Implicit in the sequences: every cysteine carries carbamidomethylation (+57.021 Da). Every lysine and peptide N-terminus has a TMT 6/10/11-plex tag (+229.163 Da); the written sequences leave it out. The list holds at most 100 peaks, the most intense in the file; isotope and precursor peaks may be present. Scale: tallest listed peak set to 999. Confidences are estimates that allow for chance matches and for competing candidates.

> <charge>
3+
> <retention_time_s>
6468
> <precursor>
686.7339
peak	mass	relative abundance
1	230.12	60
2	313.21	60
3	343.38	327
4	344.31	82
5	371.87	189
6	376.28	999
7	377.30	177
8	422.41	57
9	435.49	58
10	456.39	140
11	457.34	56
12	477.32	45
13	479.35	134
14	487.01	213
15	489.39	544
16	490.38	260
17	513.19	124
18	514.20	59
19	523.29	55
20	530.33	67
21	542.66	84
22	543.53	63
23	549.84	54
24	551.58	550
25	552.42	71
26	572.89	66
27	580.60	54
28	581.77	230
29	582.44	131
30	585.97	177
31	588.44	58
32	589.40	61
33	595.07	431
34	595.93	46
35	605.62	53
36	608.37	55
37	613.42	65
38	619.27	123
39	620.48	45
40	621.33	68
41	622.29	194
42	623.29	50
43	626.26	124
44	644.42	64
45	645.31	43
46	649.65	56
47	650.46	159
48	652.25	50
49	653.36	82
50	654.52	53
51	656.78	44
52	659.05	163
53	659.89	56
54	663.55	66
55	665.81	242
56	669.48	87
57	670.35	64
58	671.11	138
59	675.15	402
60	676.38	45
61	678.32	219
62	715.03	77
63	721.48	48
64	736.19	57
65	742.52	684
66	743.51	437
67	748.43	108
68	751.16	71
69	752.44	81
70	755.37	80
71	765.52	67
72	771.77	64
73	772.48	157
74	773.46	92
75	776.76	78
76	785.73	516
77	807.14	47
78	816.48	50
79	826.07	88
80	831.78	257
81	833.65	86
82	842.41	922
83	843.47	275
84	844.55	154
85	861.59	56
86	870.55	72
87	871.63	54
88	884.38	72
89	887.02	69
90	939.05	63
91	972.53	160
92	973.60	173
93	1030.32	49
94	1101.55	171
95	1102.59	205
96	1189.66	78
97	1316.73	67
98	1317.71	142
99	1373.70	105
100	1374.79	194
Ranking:
* LLSTQAEESQGPVLK, probability 0.98
Molecular formula: C85[13C]8H158N20[15N]2O29; Theoretical neutral mass: 2057.1774 Da; Mass error: +1.2 ppm; Bond coverage: 12 of 14; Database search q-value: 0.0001; Taxon: Homo sapiens
Identified fragments: {"376.28": "y1", "842.41": "b14^2", "742.52": "y5", "551.58": "b8^2", "489.39": "y2", "785.73": "b13^2", "595.07": "b9^2", "343.38": "b1 or y4^2", "678.32": "b11-18^2", "487.01": "b7^2", "371.87": "y5^2", "585.97": "b9-18^2", "377.30": "y1 iso1", "1101.55": "b8", "659.05": "b10^2", "972.53": "b7", "772.48": "b5", "456.39": "b2", "479.35": "y7^2", "1373.70": "b11", "773.46": "b5 iso1", "755.37": "b5-17", "870.55": "y6", "1316.73": "b10", "644.42": "b4", "588.44": "y3", "457.34": "b2 iso1", "608.37": "y9^2"}

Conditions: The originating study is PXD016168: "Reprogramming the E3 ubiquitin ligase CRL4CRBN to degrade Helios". The sample under study is from Homo sapiens. Sample conditions: run type: fraction series; strain: Jurkat; material: cells; health: T-cell acute lymphoblastic leukemia cell line; time: 4 hours; tmt channels: vehicle (DMSO) x3, ALV1 1 µM, ALV2 1 µM; fraction: 3. Proteins were cut into peptides with trypsin. The peptide ions were fragmented by CID; the mass spectrometer was Orbitrap Fusion Lumos. Fragments were measured at unit resolution, so match them within 0.5 m/z.